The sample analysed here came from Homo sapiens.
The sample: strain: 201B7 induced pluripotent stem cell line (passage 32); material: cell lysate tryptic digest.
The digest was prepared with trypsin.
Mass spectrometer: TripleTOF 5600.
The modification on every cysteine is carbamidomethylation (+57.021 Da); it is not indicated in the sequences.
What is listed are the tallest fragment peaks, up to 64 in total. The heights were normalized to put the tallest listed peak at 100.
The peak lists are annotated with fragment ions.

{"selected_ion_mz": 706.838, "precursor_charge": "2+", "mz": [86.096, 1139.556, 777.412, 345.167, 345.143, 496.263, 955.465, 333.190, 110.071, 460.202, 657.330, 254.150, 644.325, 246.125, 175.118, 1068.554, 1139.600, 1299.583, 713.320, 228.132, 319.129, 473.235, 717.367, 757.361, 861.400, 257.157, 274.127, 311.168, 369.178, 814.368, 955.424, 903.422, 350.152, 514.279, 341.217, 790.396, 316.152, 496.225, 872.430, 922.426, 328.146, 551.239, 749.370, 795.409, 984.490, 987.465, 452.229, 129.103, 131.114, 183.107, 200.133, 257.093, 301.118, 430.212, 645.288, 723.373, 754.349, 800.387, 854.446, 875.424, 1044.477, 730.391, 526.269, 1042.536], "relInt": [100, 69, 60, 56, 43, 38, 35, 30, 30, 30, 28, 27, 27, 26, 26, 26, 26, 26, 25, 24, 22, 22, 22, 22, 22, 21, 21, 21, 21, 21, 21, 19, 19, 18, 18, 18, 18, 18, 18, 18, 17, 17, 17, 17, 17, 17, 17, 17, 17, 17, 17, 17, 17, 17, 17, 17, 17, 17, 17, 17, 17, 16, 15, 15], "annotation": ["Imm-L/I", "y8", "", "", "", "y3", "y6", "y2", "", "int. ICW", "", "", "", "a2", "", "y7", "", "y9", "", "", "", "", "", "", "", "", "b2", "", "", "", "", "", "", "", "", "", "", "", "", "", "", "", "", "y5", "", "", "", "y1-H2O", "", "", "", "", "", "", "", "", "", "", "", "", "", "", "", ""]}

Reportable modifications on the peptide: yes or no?
None to report.

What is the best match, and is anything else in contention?
  LCAICWLYWK (99%)

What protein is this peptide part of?
Metastasis-associated protein MTA3 (MTA3, Q9BTC8), residues 402 to 411.